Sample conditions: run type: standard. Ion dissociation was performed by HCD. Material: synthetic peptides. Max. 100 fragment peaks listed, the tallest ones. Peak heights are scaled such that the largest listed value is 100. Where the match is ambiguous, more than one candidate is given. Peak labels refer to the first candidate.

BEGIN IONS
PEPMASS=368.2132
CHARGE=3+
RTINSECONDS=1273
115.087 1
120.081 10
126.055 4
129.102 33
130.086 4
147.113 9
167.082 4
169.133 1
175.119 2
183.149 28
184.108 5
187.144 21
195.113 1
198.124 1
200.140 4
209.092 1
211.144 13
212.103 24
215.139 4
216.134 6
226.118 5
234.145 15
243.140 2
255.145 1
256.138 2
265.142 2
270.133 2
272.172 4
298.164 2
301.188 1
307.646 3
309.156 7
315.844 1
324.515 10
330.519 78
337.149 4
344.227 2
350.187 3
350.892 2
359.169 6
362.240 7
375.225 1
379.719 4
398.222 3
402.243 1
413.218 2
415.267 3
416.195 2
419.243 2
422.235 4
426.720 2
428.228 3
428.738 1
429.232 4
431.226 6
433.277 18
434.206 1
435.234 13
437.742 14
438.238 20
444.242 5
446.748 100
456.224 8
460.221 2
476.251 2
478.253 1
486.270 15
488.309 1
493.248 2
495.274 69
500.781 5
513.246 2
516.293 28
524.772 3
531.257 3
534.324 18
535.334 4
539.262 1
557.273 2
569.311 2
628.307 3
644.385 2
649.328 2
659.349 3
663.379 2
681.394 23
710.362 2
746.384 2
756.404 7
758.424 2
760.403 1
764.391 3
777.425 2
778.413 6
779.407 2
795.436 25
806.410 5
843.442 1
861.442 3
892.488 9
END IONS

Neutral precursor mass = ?
A neutral mass of 1101.618 Da follows from (m/z − 1.00728) × 3.

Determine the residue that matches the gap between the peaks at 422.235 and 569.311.
gap=147.076; residue=phenylalanine (F); residue mass=147.068

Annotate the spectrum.
y1: 147.113
y2: 234.145
y3: 362.240
y4: 433.277
y5: 534.324
y6: 681.394
y7: 795.436
y7++: 398.222
y8: 892.488
y8++: 446.748
y9++: 495.274
y9+++: 330.519
b2: 211.144
b4: 422.235
b5: 569.311
y1-H2O: 129.102
y1-NH3: 130.086
y2-H2O: 216.134
y3-H2O: 344.227
y4-H2O: 415.267
y6-H2O: 663.379
y7-H2O: 777.425
y7-NH3: 778.413
y8-H2O++: 437.742
y8-NH3++: 438.238
y9-H2O++: 486.270
a2: 183.149
int(PN-CO): 184.108
int(PP): 195.113
int(AK): 200.140
int(PN): 212.103
int(TAK): 301.188
int(PPN): 309.156
int(PNF): 359.169
int(NFTA): 434.206
int(PPNF): 456.224
int(PNFT): 460.221
int(PNFTA): 531.257
int(PPNFT): 557.273
int(PPNFTA): 628.307
int(PNFTAK): 659.349
F immonium: 120.081

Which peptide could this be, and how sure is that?
LPPNFTAKSK [99%]